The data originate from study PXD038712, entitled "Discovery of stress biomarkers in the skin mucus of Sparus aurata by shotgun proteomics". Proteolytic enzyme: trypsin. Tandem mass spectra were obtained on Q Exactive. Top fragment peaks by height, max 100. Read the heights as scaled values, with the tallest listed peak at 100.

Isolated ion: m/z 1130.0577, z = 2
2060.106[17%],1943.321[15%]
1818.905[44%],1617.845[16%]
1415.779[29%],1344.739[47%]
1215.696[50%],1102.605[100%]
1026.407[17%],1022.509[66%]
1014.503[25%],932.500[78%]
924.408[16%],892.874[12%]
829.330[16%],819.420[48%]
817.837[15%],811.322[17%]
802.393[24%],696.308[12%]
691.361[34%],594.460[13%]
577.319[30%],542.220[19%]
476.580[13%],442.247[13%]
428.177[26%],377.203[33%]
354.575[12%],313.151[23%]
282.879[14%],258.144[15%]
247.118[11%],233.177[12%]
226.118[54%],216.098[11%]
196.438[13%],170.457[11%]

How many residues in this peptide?
A total of 21 residues.

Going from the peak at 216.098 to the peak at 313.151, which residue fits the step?
The two peaks differ by 97.053; this matches proline (P), residue mass 97.053.

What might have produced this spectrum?
1. NTPQSDNSAELGLLQNSLTEK (0.99)

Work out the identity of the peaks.
- b2, 216.098
- int PQ, 226.118
- y2-H2O, 258.144
- b3, 313.151
- y3, 377.203
- int PQSD, 428.177
- int PQSDN, 542.220
- y5, 577.319
- y6, 691.361
- y7-NH3, 802.393
- y7, 819.420
- y8, 932.500
- y19++, 1022.509
- b10-H2O, 1026.407
- y10, 1102.605
- y11, 1215.696
- y12, 1344.739
- y13, 1415.779
- y17, 1818.905

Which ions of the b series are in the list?
b2 and b3.

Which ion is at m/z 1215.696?
What appears at m/z 1215.696 is y11, namely the last 11 residues (LGLLQNSLTEK), charge 1+.

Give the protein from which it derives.
Ribosome binding protein 1a (RRBP1, A0A671YV38), residues 710 to 730.

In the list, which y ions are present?
y3, y5, y6, y7, y8, y10, y11, y12, y13, y17 and y19.